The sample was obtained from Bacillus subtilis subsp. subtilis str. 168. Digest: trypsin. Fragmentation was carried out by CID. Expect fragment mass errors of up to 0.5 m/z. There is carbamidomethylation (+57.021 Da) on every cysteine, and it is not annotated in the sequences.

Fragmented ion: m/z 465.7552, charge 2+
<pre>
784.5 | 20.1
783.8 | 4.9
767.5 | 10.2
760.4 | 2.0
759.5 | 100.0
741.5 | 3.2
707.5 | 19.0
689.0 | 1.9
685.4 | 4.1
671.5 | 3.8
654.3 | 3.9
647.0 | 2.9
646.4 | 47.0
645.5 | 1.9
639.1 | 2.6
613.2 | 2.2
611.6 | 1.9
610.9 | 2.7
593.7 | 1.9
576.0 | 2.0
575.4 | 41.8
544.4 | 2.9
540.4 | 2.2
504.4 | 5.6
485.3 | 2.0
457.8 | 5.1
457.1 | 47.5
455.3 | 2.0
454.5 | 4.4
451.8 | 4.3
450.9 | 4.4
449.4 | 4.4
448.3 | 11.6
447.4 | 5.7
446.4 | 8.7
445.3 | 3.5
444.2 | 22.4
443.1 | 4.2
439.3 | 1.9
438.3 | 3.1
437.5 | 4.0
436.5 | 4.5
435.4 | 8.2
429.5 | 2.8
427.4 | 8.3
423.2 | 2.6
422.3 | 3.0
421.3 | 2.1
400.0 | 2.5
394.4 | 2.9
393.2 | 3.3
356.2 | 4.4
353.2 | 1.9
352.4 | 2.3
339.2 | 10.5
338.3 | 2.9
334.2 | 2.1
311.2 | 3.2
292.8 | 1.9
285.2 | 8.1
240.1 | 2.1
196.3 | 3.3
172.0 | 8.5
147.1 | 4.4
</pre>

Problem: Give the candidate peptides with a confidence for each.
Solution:
1. [Carbamyl]-QLAEWLK (confidence 0.85)
2. something unlisted (confidence 0.15)

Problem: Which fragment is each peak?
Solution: {"147.1": "y1", "172.0": "b1", "285.2": "b2", "339.2": "b3-NH3", "356.2": "b3", "446.4": "y3", "457.1": "precursor-H2O++", "485.3": "b4", "575.4": "y4", "646.4": "y5", "654.3": "b5-NH3", "671.5": "b5", "741.5": "y6-H2O", "759.5": "y6", "760.4": "y6 isotope", "767.5": "b6-NH3", "784.5": "b6"}

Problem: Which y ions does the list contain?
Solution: y1, y3, y4, y5 and y6.

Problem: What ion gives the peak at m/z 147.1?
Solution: What appears at m/z 147.1 is y1, namely the last residue (K), charge 1+.